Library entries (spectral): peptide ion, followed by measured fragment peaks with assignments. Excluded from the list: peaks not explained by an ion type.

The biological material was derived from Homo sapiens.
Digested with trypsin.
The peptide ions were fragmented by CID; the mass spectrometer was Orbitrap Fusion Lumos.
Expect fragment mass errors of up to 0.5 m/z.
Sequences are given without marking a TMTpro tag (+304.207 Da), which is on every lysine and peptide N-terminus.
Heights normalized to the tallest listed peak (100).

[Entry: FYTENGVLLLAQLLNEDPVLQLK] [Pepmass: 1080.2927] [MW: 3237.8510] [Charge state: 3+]
│ m/z │ Relative intensity │ Annotation │
│ 451.41 │ 29 │ y1 │
│ 558.54 │ 11 │ b7^2 │
│ 564.50 │ 27 │ y2 │
│ 615.53 │ 14 │ b2 │
│ 692.58 │ 17 │ y3 │
│ 763.42 │ 16 │ b11^2 │
│ 805.66 │ 26 │ y4 │
│ 940.91 │ 12 │ b14^2 or y14-H2O^2 │
│ 1001.80 │ 42 │ y6 │
│ 1062.51 │ 100 │ b16^2 or y16^2 │
│ 1115.65 │ 17 │ b7 │
│ 1116.76 │ 53 │ y7 │
│ 1117.73 │ 33 │ y7+i │
│ 1228.68 │ 15 │ b8 │
│ 1245.71 │ 19 │ y8 │
│ 1246.72 │ 16 │ y8+i │
│ 1341.73 │ 19 │ b9 │
│ 1342.74 │ 27 │ y9-NH3 │
│ 1359.79 │ 26 │ y9 │
│ 1360.81 │ 23 │ y9+i │
│ 1395.21 │ 64 │ b22^2 │
│ 1454.83 │ 22 │ b10 │
│ 1455.83 │ 25 │ y10-NH3 │
│ 1456.81 │ 11 │ y10-NH3+i │
│ 1525.83 │ 12 │ b11 │
│ 1526.83 │ 15 │ b11+i │
Estimated confidence: very strong, 99%

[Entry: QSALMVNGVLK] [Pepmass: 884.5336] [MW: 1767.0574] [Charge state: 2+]
│ m/z │ Relative intensity │ Annotation │
│ 451.39 │ 100 │ y1 │
│ 564.49 │ 57 │ y2 │
│ 834.53 │ 61 │ y5 │
│ 835.59 │ 62 │ b5 │
│ 875.40 │ 85 │ precursor-H2O^2 │
│ 934.51 │ 39 │ b6 │
│ 1064.59 │ 32 │ y7 │
│ 1204.65 │ 31 │ b9 │
│ 1248.92 │ 52 │ y9 │
│ 1317.79 │ 54 │ b10 │
Estimated confidence: very strong, 99%